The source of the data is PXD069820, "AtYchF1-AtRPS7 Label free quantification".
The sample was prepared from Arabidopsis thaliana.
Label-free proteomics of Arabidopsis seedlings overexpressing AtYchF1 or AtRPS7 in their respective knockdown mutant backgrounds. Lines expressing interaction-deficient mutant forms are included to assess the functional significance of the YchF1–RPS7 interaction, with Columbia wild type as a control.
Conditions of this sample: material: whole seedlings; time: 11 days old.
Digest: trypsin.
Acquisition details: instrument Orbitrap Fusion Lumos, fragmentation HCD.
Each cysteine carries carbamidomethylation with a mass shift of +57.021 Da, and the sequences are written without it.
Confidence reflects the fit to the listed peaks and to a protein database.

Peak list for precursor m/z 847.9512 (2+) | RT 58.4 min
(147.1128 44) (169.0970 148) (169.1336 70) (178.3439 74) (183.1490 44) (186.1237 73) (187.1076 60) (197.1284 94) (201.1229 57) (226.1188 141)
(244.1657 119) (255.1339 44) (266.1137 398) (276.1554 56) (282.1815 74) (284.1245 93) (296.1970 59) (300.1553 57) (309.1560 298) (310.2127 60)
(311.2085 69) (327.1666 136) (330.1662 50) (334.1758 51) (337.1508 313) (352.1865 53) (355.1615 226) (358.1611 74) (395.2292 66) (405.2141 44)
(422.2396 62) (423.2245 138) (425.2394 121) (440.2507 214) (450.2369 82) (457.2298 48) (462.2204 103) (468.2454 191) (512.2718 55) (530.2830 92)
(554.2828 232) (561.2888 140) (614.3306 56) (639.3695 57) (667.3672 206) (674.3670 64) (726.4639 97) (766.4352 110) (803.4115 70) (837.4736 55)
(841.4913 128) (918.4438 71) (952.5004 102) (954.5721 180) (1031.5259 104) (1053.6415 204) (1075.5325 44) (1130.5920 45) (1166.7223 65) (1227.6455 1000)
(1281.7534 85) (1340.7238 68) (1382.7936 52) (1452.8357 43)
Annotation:
m/z 1227.6455: y(11)
m/z 266.1137: b(3)-H2O
m/z 337.1508: b(4)-H2O
m/z 554.2828: PVLDE internal
m/z 355.1615: b(4)
m/z 440.2507: a(5)
m/z 667.3672: PVLDEI internal
m/z 468.2454: b(5)
m/z 169.0970: PA internal
m/z 226.1188: GPA internal
m/z 561.2888: y(5)
m/z 327.1666: a(4)
m/z 425.2394: PVLD internal
m/z 1031.5259: y(9)
m/z 462.2204: y(4)
m/z 197.1284: PV internal
m/z 284.1245: b(3)
m/z 450.2369: b(5)-H2O
m/z 282.1815: PAL internal
m/z 358.1611: LDE internal
m/z 918.4438: y(8)
m/z 803.4115: y(7)
m/z 169.1336: PV-CO internal
m/z 1340.7238: y(12)
m/z 674.3670: y(6)
m/z 310.2127: LPV internal
m/z 614.3306: y(11)^2
m/z 276.1554: y(2)
m/z 457.2298: VLDE internal
m/z 1130.5920: y(10)
m/z 147.1128: y(1)
Proposed peptide: EGPALPVLDEIVADEK - high
Mods: none
Theoretical neutral mass: 1693.8774 Da
Bond coverage: 12 of 15
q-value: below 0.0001
Protein: Caffeoyl-CoA O-methyltransferase 1 (CCOAOMT1, O49499)
Location: 149-164
Species: Arabidopsis thaliana
Measured neutral mass: 1693.888 Da
Order not fixed by the main ion series: E1-P3, A13-D14
Probably co-isolated: LSLTDIVIDINRVPK/2 at m/z 848.50, with b(2) 201.1229, y(2) 244.1657, b(5) 530.2830, y(6) 726.4639, y(7) 841.4913, y(8) 954.5721, y(9) 1053.6415, y(10) 1166.7223, y(11) 1281.7534, y(12) 1382.7936, b(13) 1452.8357